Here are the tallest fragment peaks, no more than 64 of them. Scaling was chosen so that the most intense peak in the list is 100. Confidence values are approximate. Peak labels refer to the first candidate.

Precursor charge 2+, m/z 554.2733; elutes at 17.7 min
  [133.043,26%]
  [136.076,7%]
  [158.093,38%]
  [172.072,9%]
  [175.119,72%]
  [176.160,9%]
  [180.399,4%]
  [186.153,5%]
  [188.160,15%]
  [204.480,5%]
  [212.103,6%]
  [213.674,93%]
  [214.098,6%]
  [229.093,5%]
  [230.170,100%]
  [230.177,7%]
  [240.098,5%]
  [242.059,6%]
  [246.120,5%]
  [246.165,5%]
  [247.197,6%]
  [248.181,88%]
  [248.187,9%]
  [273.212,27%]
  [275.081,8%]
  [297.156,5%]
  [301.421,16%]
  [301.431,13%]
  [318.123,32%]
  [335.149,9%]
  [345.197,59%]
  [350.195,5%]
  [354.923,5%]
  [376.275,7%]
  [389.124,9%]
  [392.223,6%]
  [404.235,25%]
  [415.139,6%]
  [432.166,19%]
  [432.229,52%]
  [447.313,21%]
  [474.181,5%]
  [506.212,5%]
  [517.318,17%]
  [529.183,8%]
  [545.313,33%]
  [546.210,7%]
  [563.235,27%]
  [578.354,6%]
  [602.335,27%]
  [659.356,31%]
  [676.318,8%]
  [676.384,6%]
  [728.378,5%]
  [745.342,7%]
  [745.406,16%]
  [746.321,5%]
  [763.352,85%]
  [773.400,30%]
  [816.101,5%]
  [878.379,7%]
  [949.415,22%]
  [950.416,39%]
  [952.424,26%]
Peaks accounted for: 133.04 (imm. C(cam)), 158.09 (y1-NH3), 172.07 (int GN), 175.12 (y1), 229.09 (int GGN), 230.17 (intact tag), 275.08 (int NC[+57.0215]), 318.12 (y2-NH3), 335.15 (y2), 345.20 (b1), 389.12 (int GGNC[+57.0215]), 404.24 (a2), 432.17 (y3-NH3), 432.23 (b2), 506.21 (y4), 517.32 (a3), 545.31 (b3), 546.21 (y5-NH3), 563.24 (y5), 602.34 (b4), 659.36 (b5), 676.32 (y6), 745.34 (y7-H2O), 745.41 (a6), 746.32 (y7-NH3), 763.35 (y7), 773.40 (b6)
Putative peptide: [+229.1629]-DSLGGNC[+57.0215]R (90%); alternatively [+229.1629]-DSIGGNC[+57.0215]R (10%)
I/L variants: identical fragment masses.
PTMs: a TMT 6/10/11-plex tag on the N-terminus and carbamidomethylation on C7; Monoisotopic mass: 1106.5341 Da; Matched intensity: 59%; Measured neutral mass: 1106.532 Da; Residues whose order the peaks leave open: none

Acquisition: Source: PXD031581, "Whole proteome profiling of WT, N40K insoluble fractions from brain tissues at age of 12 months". Sample from Mus musculus. The sample: run type: fraction series; material: hippocampus; time: 12 months of age; extract: RIPA-insoluble fraction (8 M urea, 2% SDS); tmt mix: wild type and N40K transgenic; fraction: 25. Protease used: trypsin. These are HCD spectra acquired on Q Exactive HF.